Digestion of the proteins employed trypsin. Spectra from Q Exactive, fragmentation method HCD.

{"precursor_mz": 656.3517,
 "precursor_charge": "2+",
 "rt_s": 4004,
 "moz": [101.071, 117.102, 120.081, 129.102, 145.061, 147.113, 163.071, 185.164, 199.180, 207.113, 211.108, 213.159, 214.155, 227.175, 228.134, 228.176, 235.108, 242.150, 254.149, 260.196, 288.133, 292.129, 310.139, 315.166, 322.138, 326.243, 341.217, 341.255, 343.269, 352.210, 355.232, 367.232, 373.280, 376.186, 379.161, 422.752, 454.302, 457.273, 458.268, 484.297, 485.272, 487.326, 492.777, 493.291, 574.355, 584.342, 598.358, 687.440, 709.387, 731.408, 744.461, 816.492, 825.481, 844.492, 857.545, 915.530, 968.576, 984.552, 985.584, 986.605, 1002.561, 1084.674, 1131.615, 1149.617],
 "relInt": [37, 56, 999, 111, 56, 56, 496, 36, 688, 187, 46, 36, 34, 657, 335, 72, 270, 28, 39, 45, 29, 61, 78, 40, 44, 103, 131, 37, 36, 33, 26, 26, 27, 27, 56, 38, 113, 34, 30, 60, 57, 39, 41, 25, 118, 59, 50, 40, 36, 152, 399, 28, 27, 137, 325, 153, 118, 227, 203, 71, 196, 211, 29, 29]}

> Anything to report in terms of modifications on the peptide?
Nope.

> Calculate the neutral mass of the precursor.
1310.689 Da, calculated as (m/z − 1.00728) × 2.

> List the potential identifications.
1. KLVQDFLASFSG | almost certain

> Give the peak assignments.
imm Q 101.071
imm F 120.081
y2-H2O+ 145.061
y2+ 163.071
y3-H2O+ 292.129
y3+ 310.139
int SFS 322.138
int LVQ 341.217
b3+ 341.255
int DFL 376.186
y4-H2O+ 379.161
b7++ 422.752
b8++ 458.268
b9-H2O++ 492.777
b5+ 584.342
b6+ 731.408
a7+ 816.492
b7+ 844.492
b8+ 915.530
b9-H2O+ 984.552
b9+ 1002.561
b10-H2O+ 1131.615

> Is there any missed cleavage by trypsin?
1 missed, following K1.